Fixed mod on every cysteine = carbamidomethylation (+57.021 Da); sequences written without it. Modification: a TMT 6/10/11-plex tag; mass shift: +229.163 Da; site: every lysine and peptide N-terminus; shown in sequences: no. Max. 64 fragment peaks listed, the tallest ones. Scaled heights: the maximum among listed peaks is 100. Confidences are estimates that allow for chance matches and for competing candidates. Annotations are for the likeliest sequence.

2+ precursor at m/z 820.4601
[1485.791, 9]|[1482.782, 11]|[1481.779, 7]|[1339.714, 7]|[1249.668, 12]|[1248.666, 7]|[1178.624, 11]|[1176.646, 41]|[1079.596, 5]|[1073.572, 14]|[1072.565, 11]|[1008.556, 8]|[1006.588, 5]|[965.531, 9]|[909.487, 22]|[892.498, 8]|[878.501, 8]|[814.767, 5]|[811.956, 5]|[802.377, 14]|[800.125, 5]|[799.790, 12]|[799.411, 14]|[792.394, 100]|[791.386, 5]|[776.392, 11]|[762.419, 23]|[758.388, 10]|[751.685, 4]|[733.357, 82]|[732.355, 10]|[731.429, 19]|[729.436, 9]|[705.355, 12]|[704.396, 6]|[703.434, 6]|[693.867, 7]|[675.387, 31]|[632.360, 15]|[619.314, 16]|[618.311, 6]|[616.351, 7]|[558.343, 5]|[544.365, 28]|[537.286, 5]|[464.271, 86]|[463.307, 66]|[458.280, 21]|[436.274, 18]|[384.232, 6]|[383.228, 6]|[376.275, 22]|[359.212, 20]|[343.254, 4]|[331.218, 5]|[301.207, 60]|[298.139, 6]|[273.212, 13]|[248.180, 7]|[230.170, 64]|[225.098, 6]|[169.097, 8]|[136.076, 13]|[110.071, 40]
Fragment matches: 376.28 y1+ +K; 463.31 y2+ +S; 675.39 y4+ +PD; 762.42 y5+ +S; 909.49 y6+ +F; 1008.56 y7+ +V; 1079.60 y8+ +A; 1176.65 y9+ +P; 1339.71 y10+ +Y; 301.21 b1+ +A; 464.27 b2+ +Y; 632.36 b4+ +PA; 731.43 b5+ +V; 878.50 b6+ +F; 965.53 b7+ +S; 273.21 a1+; 436.27 a2+; 703.43 a5+; 169.10 internal PA; 136.08 Imm-Y; 230.17 intact tag
ID: AYPAVFSPDSK [99%]
Modified residues: only the fixed ones
Molecular formula: C71[13C]8H120N14[15N]2O21
Calculated mass: 1638.9023 Da
Precursor mass error: +2.0 ppm
Backbone bonds with an ion: 9 of 10
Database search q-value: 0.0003
Source protein: WD40 repeat domain-containing protein (DQK91_09075, A0A6P1ZGB4)
Location: 352-362
Taxon: Oceanidesulfovibrio marinus
Peptide ends: one end was not made by the enzyme
Residues whose order the peaks leave open: P8-D9

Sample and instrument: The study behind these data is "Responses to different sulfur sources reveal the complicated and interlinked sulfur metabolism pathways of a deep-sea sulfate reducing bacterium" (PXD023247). Taxonomy: Oceanidesulfovibrio marinus. Recorded for this sample: run type: fraction series; strain: CS1; material: cells. Proteolytic enzyme: trypsin. Acquisition: HCD on Q Exactive Plus.